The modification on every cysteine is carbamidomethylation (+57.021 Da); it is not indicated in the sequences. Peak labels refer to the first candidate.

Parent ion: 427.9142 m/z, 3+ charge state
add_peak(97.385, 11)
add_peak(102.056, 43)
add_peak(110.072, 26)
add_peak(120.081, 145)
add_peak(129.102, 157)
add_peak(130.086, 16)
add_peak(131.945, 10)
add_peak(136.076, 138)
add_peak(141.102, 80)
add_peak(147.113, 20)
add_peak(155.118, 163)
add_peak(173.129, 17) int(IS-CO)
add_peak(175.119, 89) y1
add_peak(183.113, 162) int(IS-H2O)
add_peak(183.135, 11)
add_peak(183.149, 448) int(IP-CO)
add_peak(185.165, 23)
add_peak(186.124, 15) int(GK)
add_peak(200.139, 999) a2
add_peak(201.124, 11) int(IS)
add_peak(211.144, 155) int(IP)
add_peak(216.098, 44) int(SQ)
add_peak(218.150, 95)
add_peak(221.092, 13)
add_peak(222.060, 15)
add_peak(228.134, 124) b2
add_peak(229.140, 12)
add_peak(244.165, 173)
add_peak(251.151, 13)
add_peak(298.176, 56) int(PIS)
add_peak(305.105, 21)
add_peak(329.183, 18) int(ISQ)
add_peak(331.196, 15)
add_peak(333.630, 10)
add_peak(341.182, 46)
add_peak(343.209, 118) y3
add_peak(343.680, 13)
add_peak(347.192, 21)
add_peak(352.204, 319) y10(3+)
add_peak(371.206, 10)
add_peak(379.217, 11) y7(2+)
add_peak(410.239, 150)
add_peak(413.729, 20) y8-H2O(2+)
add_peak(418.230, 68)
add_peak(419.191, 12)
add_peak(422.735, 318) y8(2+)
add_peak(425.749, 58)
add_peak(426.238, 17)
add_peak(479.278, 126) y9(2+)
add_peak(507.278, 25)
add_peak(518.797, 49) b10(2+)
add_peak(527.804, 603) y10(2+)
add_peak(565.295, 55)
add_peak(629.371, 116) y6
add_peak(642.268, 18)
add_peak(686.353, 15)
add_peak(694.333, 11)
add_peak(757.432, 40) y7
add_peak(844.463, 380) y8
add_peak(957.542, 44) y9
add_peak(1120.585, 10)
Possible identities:
1. NIPISQTGKPAR (very high, 99%)
Molecular formula: C55H96N18O17; Monoisotopic mass: 1280.7201 Da; Precursor mass error: +0.5 ppm; Share of listed intensity explained: 71%

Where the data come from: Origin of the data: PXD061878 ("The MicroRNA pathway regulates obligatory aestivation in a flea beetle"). The sample derives from Psylliodes chrysocephalus. Enzyme: trypsin. Mass spectrometer Q Exactive, fragmentation HCD.